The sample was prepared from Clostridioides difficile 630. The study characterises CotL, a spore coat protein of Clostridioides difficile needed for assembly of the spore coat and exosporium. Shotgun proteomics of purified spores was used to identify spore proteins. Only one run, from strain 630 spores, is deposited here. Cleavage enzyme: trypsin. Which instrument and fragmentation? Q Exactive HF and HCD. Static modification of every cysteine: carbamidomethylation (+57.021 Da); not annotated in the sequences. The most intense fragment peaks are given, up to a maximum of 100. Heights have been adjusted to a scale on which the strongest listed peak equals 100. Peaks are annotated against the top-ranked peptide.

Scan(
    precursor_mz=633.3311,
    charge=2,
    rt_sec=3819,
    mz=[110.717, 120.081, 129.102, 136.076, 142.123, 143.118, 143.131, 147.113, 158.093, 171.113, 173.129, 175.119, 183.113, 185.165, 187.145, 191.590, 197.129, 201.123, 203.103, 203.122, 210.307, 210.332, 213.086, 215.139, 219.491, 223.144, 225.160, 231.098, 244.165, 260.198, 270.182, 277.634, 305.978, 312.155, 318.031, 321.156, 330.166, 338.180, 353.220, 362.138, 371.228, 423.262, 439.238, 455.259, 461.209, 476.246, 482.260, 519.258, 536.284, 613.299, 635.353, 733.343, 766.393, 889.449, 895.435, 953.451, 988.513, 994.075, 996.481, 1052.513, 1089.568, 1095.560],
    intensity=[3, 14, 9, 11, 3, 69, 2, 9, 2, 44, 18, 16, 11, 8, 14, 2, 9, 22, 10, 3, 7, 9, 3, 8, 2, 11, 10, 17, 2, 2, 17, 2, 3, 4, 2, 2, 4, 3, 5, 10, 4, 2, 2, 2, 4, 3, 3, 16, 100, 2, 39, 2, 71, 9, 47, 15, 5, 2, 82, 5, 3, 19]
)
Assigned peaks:
  175.119 y1 +R
  338.180 y2 +Y
  536.284 y4 +PT
  635.353 y5 +V
  766.393 y6 +M
  895.435 y7 +E
  996.481 y8 +T
  1095.560 y9 +V
  171.113 b2 +GI
  270.182 b3 +V
  371.228 b4 +T
  158.093 y1-17
  321.156 y2-17
  519.258 y4-17
  353.220 b4-18
  482.260 b5-18
  613.299 b6-18
  143.118 a2
  173.129 internal VT-28
  183.113 internal VT-18
  197.129 internal VP
  201.123 internal VT
  203.103 internal TE-28
  213.086 internal TE-18
  231.098 internal TE
  312.155 internal VTE-18
  330.166 internal VTE
  362.138 internal TEM
  461.209 internal VTEM
  136.076 Y immonium
Possible identities: {"GIVTEMVPTYR": "high"}
Modifications: none
Explained intensity: 79%
Protein: Allophanate hydrolase subunit 1 (CD630_13860, Q18BQ8)
Location: 43-53
Observed mass: 1264.648 Da